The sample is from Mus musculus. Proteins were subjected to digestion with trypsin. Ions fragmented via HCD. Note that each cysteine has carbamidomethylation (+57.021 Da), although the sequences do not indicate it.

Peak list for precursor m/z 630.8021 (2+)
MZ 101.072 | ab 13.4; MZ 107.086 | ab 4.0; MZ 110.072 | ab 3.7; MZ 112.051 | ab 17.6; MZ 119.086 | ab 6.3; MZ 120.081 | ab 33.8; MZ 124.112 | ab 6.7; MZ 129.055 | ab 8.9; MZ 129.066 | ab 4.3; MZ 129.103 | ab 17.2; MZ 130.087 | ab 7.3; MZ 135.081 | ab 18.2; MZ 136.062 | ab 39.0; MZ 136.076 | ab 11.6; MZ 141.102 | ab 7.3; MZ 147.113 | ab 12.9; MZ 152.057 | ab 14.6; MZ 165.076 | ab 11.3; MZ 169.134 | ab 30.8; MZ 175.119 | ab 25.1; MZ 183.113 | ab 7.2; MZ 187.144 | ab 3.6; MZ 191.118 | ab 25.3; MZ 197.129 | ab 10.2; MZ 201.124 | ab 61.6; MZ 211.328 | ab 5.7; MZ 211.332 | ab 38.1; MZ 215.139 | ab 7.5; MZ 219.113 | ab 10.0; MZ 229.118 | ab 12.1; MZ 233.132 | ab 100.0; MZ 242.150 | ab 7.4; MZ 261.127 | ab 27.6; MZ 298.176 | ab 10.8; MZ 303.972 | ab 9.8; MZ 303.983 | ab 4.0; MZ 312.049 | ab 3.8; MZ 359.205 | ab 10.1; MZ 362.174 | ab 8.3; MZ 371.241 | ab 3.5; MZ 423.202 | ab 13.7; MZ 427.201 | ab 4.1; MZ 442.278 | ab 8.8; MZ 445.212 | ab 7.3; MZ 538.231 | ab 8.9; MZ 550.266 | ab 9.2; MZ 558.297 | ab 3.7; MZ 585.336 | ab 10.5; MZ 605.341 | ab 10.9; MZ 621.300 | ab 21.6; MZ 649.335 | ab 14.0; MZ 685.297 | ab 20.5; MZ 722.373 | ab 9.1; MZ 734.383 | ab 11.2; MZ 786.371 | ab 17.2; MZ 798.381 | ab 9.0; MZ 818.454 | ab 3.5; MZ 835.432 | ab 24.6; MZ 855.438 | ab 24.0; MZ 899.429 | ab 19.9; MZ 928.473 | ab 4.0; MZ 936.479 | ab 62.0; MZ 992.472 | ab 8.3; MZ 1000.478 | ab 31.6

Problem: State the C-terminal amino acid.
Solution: Arginine (R)

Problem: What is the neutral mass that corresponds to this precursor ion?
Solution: Neutral mass = 2 × (m/z − 1.00728) = 1259.590 Da.

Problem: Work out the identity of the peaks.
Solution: 175.119 (y1 +R); 423.202 (y3 +TM[Oxidation]); 538.231 (y4 +D); 685.297 (y5 +F); 798.381 (y6 +L); 899.429 (y7 +T); 1000.478 (y8 +T); 261.127 (b2 +M[Oxidation]I); 362.174 (b3 +T); 359.205 (y3-CH4SO); 621.300 (y5-CH4SO); 734.383 (y6-CH4SO); 835.432 (y7-CH4SO); 936.479 (y8-CH4SO); 197.129 (b2-CH4SO); 298.176 (b3-CH4SO); 445.212 (b4-H2O); 558.297 (b5-H2O); 233.132 (a2); 120.081 (imm F)

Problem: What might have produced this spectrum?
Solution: M[Oxidation]ITTLFDTM[Oxidation]R (99%)

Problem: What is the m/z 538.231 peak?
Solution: The ion y4 gives the peak at m/z 538.231; it corresponds to the last 4 residues (DTMR), charge 1+.

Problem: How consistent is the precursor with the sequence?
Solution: The error is +0.5 ppm, given a calculated m/z of 630.8018.

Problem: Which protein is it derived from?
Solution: Glutamate receptor ionotropic, delta-2 (Grid2, Q61625), residues 207 to 216.

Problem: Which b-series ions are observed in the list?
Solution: b2 and b3.